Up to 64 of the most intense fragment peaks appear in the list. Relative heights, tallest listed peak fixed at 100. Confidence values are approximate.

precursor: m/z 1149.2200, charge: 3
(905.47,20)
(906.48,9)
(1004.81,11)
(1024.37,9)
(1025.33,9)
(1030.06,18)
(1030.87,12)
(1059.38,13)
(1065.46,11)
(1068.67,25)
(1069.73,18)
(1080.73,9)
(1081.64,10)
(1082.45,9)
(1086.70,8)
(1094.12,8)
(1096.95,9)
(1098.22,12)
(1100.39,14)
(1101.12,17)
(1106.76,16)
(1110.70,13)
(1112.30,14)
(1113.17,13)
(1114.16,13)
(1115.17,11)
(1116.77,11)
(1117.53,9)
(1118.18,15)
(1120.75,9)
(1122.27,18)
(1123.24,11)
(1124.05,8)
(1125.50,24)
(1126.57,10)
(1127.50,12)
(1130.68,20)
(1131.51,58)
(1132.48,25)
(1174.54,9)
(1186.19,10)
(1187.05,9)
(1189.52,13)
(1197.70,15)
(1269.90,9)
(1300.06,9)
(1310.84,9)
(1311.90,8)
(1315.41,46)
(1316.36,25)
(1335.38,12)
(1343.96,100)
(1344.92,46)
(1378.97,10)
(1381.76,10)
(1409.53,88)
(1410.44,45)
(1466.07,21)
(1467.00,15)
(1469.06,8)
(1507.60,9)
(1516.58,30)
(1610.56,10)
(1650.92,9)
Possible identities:
1. LLGMTIMGPNAGEMIHEGVLALEYGASSEDIAR	99%
Monoisotopic mass: 3444.6727 Da
Precursor mass error: -10.0 ppm
Intensity explained: 39%
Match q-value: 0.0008
From protein: Dihydrolipoyl dehydrogenase (CHLRE_18g749847v5, A8J1T4)
Order taken from the database: G3-M4, P9-E17, G18-L20, E23-Y24, A26-S27, S28-R33
Peak assignments:
(905.47,20) "y9"
(906.48,9) "y9 isotope"
(1004.81,11) "?"
(1024.37,9) "?"
(1025.33,9) "?"
(1030.06,18) "?"
(1030.87,12) "?"
(1059.38,13) "?"
(1065.46,11) "?"
(1068.67,25) "y10 or b21++"
(1069.73,18) "?"
(1080.73,9) "?"
(1081.64,10) "?"
(1082.45,9) "?"
(1086.70,8) "?"
(1094.12,8) "?"
(1096.95,9) "?"
(1098.22,12) "?"
(1100.39,14) "?"
(1101.12,17) "?"
(1106.76,16) "?"
(1110.70,13) "?"
(1112.30,14) "?"
(1113.17,13) "?"
(1114.16,13) "?"
(1115.17,11) "?"
(1116.77,11) "?"
(1117.53,9) "?"
(1118.18,15) "?"
(1120.75,9) "?"
(1122.27,18) "?"
(1123.24,11) "?"
(1124.05,8) "?"
(1125.50,24) "b22++"
(1126.57,10) "?"
(1127.50,12) "?"
(1130.68,20) "?"
(1131.51,58) "?"
(1132.48,25) "?"
(1174.54,9) "?"
(1186.19,10) "?"
(1187.05,9) "?"
(1189.52,13) "?"
(1197.70,15) "y11"
(1269.90,9) "?"
(1300.06,9) "b25++"
(1310.84,9) "y12"
(1311.90,8) "y12 isotope"
(1315.41,46) "y25++"
(1316.36,25) "?"
(1335.38,12) "?"
(1343.96,100) "y26++"
(1344.92,46) "?"
(1378.97,10) "b27++"
(1381.76,10) "y13"
(1409.53,88) "y27++"
(1410.44,45) "?"
(1466.07,21) "y28++"
(1467.00,15) "?"
(1469.06,8) "?"
(1507.60,9) "?"
(1516.58,30) "y29++"
(1610.56,10) "y31++"
(1650.92,9) "y16"

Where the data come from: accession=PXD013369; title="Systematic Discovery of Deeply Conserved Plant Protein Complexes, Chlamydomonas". The sample was taken from Chlamydomonas reinhardtii. Conditions of this sample: run type: fraction series; strain: UTEX 2337 (cell wall-less); material: whole cells; extract: nuclear extract (CelLytic PN kit); method: size exclusion fractionation (BioSep-SEC-s4000), Orbitrap Fusion; fraction: 34. The proteins had been digested by trypsin. MS2 resolution: low (0.5 m/z tolerance).